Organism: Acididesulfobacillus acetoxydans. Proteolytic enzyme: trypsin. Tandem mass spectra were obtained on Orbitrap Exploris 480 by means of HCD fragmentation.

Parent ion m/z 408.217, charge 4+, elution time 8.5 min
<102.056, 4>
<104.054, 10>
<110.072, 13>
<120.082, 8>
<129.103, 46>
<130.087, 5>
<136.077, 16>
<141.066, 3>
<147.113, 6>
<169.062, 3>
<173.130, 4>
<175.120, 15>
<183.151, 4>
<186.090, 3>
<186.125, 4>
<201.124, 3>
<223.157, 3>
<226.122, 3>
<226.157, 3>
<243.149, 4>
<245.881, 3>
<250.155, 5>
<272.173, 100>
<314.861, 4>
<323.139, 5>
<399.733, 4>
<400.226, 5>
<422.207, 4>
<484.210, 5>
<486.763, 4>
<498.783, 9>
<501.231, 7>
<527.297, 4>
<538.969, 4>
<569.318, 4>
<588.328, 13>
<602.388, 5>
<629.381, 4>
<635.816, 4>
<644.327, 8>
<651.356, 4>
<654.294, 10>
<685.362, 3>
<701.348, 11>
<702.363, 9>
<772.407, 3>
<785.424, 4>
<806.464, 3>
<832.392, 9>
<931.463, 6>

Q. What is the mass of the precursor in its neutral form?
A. It comes to 1628.839 Da, via (m/z − 1.00728) × 4.

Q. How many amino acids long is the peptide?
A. Peptide length = 14 residues.

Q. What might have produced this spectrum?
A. ANNKVMSIQEKDPR
Certainty: firm, 99%

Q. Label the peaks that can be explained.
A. y1 at 175.120, y2 at 272.173, y6 at 772.407, y8++ at 486.763, b2 at 186.090, b5 at 527.297, b2-NH3 at 169.062, internal-QEKD at 501.231, Imm-E at 102.056, Imm-M at 104.054

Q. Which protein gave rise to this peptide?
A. RNA polymerase sigma factor SigA (sigA, A0A8S0Y4Z0), residues 2 to 15.

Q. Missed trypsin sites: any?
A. Missed cleavage count: 2; located after K4 and K11.